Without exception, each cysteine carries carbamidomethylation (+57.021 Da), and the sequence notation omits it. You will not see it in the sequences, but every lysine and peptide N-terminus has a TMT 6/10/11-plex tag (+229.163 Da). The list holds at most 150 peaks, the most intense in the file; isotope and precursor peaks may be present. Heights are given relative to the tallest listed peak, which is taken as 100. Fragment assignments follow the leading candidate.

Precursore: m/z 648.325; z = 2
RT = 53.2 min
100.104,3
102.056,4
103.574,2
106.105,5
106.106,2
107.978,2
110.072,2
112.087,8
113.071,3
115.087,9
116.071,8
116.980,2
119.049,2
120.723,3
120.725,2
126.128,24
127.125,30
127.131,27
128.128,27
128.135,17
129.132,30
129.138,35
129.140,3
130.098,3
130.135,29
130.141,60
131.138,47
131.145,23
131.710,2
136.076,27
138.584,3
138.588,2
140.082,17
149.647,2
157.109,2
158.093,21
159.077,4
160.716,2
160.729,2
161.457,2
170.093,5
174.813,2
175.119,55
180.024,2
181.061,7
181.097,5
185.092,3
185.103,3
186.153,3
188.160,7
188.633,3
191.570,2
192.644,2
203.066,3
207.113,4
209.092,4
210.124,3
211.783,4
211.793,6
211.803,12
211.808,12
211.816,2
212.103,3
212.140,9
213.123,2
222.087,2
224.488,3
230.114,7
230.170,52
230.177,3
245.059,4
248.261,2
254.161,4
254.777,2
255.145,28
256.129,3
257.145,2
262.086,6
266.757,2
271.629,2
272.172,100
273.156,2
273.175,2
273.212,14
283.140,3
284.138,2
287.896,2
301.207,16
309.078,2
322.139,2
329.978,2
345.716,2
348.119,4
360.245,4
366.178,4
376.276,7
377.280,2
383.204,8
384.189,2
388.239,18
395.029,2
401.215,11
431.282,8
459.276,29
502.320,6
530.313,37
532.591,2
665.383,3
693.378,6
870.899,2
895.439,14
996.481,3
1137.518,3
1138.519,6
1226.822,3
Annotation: y1 +R 175.12, y2 +P 272.17, y3 +E 401.22, b1 +A 301.21, b2 +S 388.24, b3 +A 459.28, b4 +A 530.31, b5 +Y 693.38, b7 +SD 895.44, y1-H2O 157.11, y1-NH3 158.09, y2-H2O 254.16, y2-NH3 255.15, y3-H2O 383.20, y3-NH3 384.19, a1 273.21, a2 360.25, a3 431.28, a4 502.32, a5 665.38, internal-SA 159.08, internal-SD 203.07, internal-SAA-H2O 212.10, internal-SAA 230.11, internal-AYS 322.14, immonium E 102.06, immonium R-NH3 112.09, immonium Y 136.08, intact tag 230.17, reporter ion 126.13, reporter ion 127.13, reporter ion 127.13, reporter ion 128.13, reporter ion 128.14, reporter ion 129.13, reporter ion 129.14, reporter ion 129.14, reporter ion 130.14, reporter ion 130.14, reporter ion 131.14, reporter ion 131.15, y2+i 273.18
Plausible peptides: {"ASAAYSDEPR": "very high"}
Mods: only the fixed ones
Elemental formula: C52[13C]4H87N14[15N]O20
Calculated mass: 1294.6356 Da
Bond coverage: 8 of 9
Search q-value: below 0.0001
Observed mass: 1294.635 Da
Order not shown by the fragments: S6-D7

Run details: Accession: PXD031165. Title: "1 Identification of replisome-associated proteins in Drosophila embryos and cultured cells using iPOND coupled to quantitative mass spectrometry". Organism(s): Drosophila melanogaster. Experimental condition: material: whole embryos; time: 3-5 h after egg laying (post-MZT); extract: iPOND streptavidin pull-down of EdU-labelled nascent chromatin; multiplexed conditions: EdU pulse and thymidine chase replicates. Protein cleavage by trypsin. Fragmentation was done with HCD.